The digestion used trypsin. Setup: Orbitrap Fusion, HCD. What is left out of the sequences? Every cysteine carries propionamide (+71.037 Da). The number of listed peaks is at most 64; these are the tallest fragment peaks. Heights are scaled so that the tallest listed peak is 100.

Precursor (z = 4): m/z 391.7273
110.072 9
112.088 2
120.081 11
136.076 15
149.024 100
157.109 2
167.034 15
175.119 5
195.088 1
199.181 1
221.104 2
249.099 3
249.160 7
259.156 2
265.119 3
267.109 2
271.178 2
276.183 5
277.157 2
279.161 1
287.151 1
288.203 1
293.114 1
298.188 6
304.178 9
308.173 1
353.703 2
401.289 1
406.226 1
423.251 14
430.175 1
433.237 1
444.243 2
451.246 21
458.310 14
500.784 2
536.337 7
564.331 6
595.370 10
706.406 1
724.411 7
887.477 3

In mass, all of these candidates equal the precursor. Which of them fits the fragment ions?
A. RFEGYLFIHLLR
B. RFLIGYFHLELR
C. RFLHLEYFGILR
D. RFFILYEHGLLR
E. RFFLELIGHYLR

Candidate D: RFFILYEHGLLR. The matched b and y ions number 4 for A, 3 for B, 5 for C, 13 for D and 6 for E.

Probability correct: 99%
Ions assigned: 110.072 (imm. H) | 112.088 (imm. R-NH3) | 120.081 (imm. F) | 136.076 (imm. Y) | 157.109 (y1-H2O) | 175.119 (y1) | 195.088 (int. HG) | 249.099 (int. EH-H2O) | 249.160 (int. LY-CO) | 265.119 (int. YE-CO) | 267.109 (int. EH) | 271.178 (y2-NH3) | 276.183 (a2) | 277.157 (int. LY) | 287.151 (b2-NH3) | 288.203 (y2) | 293.114 (int. YE) | 298.188 (y5 2+) | 304.178 (b2) | 308.173 (int. HGL) | 353.703 (y6-H2O 2+) | 401.289 (y3) | 423.251 (a3) | 430.175 (int. YEH) | 433.237 (b3-H2O) | 444.243 (y7 2+) | 451.246 (b3) | 458.310 (y4) | 500.784 (y8 2+) | 536.337 (a4) | 564.331 (b4) | 595.370 (y5) | 706.406 (y6-H2O) | 724.411 (y6) | 887.477 (y7)